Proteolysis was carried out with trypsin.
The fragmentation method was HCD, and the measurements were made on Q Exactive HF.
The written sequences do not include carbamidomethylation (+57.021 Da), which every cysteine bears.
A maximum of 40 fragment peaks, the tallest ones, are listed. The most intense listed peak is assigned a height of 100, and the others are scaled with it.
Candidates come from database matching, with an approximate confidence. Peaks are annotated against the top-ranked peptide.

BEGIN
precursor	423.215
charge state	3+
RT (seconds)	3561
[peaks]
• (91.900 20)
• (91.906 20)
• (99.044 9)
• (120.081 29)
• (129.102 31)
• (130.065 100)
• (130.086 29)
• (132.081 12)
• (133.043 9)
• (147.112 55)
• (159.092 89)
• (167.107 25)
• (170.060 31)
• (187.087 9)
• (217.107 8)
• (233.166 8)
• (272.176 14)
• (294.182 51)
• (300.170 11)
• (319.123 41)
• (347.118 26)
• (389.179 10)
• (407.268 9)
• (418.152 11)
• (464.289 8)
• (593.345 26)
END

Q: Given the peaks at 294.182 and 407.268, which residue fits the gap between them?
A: A gap of 113.086 fits leucine or isoleucine (L/I), residue mass 113.084.

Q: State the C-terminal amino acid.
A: Lysine, symbol K.

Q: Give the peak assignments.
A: {"immonium F": 120.081, "y1-18": 129.102, "y1-17": 130.086, "a1": 133.043, "y1": 147.112, "immonium W": 159.092, "internal LW-28": 272.176, "y2": 294.182, "internal LW": 300.170, "a2": 319.123, "b2": 347.118, "y3": 407.268, "b3": 418.152, "y4": 593.345}

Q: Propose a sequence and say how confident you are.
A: CWAGSLWLFK
How sure: 99%
Other candidates: n/a

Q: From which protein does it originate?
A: Methylosome protein WDR77 (WDR77, Q9BQA1), residues 53 to 62.

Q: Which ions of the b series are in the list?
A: b2 and b3.